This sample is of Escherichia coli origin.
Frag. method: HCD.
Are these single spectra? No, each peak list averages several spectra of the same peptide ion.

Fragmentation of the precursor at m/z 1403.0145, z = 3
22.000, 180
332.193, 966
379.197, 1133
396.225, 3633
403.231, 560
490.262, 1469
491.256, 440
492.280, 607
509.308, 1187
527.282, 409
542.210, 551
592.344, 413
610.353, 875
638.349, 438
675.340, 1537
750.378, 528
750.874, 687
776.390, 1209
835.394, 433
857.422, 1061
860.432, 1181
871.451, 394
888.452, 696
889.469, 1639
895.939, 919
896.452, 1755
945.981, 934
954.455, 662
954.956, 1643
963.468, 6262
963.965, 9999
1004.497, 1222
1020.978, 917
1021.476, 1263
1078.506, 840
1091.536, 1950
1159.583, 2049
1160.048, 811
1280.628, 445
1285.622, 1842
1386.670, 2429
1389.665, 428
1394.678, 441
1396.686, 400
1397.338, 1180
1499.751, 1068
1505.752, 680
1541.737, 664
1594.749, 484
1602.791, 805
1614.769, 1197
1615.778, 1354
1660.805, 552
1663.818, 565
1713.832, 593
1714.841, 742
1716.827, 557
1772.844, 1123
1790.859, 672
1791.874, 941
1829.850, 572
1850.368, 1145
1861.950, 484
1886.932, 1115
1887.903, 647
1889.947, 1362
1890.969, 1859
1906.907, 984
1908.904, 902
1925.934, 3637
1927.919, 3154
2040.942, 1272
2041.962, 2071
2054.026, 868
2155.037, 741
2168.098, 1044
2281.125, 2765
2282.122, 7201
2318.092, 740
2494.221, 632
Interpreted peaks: y3 +NAK = 332.19; y4 +A = 403.23; y5 +S = 490.26; y7 +GQ = 675.34; y8 +T = 776.39; y9 +L = 889.47; y10 +D = 1004.50; y11 +S = 1091.54; y13 +GH = 1285.62; y14 +T = 1386.67; y15 +I = 1499.75; y15++ = 750.38; y16 +D = 1614.77; y17 +V = 1713.83; y17++ = 857.42; y19 +PD = 1925.93; y19++ = 963.47; y20 +D = 2040.94; y20++ = 1020.98; y31++ = 1602.79; b4 = 396.23; b5 +I = 509.31; b6 +T = 610.35; b8 +MF = 888.45; b13 = 1505.75; b15 +SA = 1663.82; b17 +GA = 1791.87; b17++ = 896.45; b18 +V = 1890.97; b18++ = 945.98; b19 +Y = 2054.03; b21 +ID = 2282.12; b23 +PD = 2494.22; y19-NH3 = 1908.90; y19-H2O++ = 954.46; y19-NH3++ = 954.96; y34-NH3++ = 1790.86; b4-NH3 = 379.20; b5-NH3 = 492.28; b6-H2O = 592.34; b8-NH3 = 871.45; b35-H2O++ = 1850.37; precursor-NH3+++ = 1397.34; VYID internal = 491.26; y15++ isotope = 750.87; y19++ isotope = 963.97; y20++ isotope = 1021.48; y16 isotope = 1615.78; y17 isotope = 1714.84; y20 isotope = 2041.96
Proposed sequence: NPALITMFDR(+0.98)PTFSAGAVYIDPDVDITGHSDLTGQSANAK
P(correct): 0.80
Next best: N(+0.98)PALITMFDRPTFSAGAVYIDPDVDITGHSDLTGQSANAK (prob. 0.15)
The doubt is over which residue is modified.